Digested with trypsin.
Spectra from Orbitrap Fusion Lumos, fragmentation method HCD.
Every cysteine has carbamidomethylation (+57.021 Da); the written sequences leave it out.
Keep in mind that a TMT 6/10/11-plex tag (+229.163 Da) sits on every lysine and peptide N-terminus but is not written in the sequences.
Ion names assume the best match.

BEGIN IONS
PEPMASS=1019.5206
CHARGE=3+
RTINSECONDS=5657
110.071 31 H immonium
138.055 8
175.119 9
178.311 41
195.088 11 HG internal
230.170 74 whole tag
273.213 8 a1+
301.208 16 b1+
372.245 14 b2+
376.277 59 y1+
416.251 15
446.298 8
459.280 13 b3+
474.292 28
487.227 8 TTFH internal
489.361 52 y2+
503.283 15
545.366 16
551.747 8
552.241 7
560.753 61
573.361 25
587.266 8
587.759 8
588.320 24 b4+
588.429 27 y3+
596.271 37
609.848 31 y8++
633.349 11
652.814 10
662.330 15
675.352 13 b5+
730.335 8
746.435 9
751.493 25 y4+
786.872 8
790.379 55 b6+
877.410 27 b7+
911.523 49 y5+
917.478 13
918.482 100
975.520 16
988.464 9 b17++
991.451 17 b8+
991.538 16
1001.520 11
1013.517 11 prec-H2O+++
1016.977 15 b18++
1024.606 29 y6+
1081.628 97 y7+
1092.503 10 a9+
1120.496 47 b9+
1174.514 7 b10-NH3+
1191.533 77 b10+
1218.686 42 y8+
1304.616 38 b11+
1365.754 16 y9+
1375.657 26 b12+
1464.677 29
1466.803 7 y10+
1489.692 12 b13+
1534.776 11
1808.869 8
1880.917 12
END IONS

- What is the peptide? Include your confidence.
  AASESDSNEALANTTFHGLCYVLK (confidence 0.99)

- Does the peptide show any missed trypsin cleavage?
  The peptide contains none.

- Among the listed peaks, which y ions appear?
  y1, y2, y3, y4, y5, y6, y7, y8, y9 and y10.